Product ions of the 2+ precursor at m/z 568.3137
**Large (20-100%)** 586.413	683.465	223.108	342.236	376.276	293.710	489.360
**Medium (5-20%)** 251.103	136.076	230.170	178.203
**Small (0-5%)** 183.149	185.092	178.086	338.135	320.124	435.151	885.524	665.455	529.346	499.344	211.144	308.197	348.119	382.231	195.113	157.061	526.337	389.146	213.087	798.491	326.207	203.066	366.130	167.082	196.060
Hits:
1. SYSDPPLK[+229.1629]	0.99
Calculated mass: 1134.6124 Da | Bond coverage: 6 of 7 | Source protein: Heterogeneous nuclear ribonucleoprotein F (Hnrnpf, Q9Z2X1) | Protein positions: 193-200 | Observed mass: 1134.613 Da | Order not fixed by the main ion series: S1-Y2
Peak assignments:
- imm Y, 136.08
- internal PL-CO, 183.15
- internal DP-CO, 185.09
- internal PP, 195.11
- internal SD, 203.07
- internal PL, 211.14
- internal DP, 213.09
- a2, 223.11
- tag ion, 230.17
- b2, 251.10
- internal PPL, 308.20
- b3-H2O, 320.12
- b3, 338.14
- y4++, 342.24
- internal YSD-H2O, 348.12
- internal YSD, 366.13
- y1, 376.28
- b4-H2O, 435.15
- y2, 489.36
- y3, 586.41
- y4-H2O, 665.46
- y4, 683.47
- y5, 798.49
- y6, 885.52

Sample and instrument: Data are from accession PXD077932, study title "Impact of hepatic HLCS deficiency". Organism: Mus musculus. Sample conditions: run type: fraction series; material: liver; genotype: Hlcs floxed; time: 24 h fasted; tmt mix: eGFP-injected control and iCre-injected Hlcs liver knockout; fraction: 9. Digestion protease: trypsin. Instrument and fragmentation method: Orbitrap Fusion Lumos, HCD.